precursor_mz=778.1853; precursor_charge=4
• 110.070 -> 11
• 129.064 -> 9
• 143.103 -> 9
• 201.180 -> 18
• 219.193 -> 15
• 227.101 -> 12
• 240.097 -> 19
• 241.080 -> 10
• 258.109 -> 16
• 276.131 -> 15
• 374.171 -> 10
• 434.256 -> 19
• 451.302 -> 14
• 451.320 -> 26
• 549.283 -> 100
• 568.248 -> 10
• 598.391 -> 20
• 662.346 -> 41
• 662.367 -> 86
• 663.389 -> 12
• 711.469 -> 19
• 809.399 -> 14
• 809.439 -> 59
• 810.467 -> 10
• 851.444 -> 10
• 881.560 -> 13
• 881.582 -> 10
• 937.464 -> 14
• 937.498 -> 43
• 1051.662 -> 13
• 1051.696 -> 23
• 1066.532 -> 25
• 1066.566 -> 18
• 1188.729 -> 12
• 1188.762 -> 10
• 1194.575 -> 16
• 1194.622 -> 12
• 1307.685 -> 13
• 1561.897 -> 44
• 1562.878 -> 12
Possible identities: {"[iTRAQ8plex]-EDIFQEQLAAVPEFHGLGLLFK[iTRAQ8plex]": "99%"}
Calculated mass: 3108.7109 Da; Matched intensity: 69%; Cleavages seen: 15 of 21; From protein: Coatomer subunit gamma (COPG1, A0ABI7WWC1)
Interpreted peaks: imm. H at 110.070; PE internal at 227.101; QE-H2O internal at 240.097; QE internal at 258.109; PEF internal at 374.171; b1 at 434.256; y1 at 451.320; b2 at 549.283; PEFHG internal at 568.248; y2 at 598.391; b3 at 662.367; y3 at 711.469; b4 at 809.439; y5 at 881.582; b5 at 937.498; y7 at 1051.696; b6 at 1066.532; y8 at 1188.729; b7 at 1194.575; b8 at 1307.685; y11 at 1561.897

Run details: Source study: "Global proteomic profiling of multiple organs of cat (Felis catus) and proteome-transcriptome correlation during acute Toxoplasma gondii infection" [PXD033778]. Organism(s): Felis catus. The sample: time: 7 days post-infection. Protease: trypsin. MS instrument: TripleTOF 5600.